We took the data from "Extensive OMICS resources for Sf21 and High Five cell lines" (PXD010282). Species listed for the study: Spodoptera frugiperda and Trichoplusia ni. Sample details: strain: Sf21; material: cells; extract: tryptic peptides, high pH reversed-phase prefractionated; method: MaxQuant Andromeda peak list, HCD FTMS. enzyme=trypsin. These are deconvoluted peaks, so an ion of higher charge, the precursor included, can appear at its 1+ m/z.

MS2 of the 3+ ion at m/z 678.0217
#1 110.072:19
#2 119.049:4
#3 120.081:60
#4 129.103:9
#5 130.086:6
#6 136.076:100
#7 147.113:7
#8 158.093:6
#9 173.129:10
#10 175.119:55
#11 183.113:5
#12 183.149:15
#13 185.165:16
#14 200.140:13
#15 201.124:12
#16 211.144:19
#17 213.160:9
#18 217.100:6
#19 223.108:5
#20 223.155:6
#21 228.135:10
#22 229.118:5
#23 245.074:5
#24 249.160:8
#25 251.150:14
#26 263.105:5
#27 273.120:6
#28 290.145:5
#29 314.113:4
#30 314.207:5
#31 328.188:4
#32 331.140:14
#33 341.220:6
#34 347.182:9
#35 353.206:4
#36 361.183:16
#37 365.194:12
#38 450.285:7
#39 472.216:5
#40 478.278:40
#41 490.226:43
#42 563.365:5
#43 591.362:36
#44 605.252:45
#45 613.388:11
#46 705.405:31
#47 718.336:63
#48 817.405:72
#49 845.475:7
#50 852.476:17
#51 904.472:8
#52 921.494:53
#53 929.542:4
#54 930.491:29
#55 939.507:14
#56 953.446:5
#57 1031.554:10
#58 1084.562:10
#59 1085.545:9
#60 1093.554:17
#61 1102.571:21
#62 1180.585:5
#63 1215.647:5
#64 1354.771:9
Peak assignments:
- H immonium, 110.072
- F immonium, 120.081
- Y immonium, 136.076
- y1-NH3, 158.093
- y1, 175.119
- int IV-CO, 185.165
- int LN-CO, 200.140
- int LD-CO, 201.124
- int IV, 213.160
- a2, 223.155
- int LN, 228.135
- int LD, 229.118
- b2, 251.150
- y2-NH3, 273.120
- y2, 290.145
- int VLD, 328.188
- int LNI, 341.220
- b3-H2O, 347.182
- b6^2, 353.206
- y3, 361.183
- b3, 365.194
- a4, 450.285
- y4-H2O, 472.216
- b4, 478.278
- y4, 490.226
- a5, 563.365
- b5, 591.362
- y5, 605.252
- b6, 705.405
- y6, 718.336
- y7, 817.405
- b7, 852.476
- b8-H2O, 921.494
- y8, 930.491
- b8, 939.507
- b9-H2O, 1084.562
- b9-NH3, 1085.545
- y9, 1093.554
- b9, 1102.571
- y10, 1180.585
- b10, 1215.647
Proposed sequence: HLNIINFSYIVLDEADR
Match confidence: secure
Modified residues: none
Precursor error: +0.4 ppm
Bonds covered: 15 of 16
Measured neutral mass: 2031.043 Da
Stretches of unproven order: H1-L2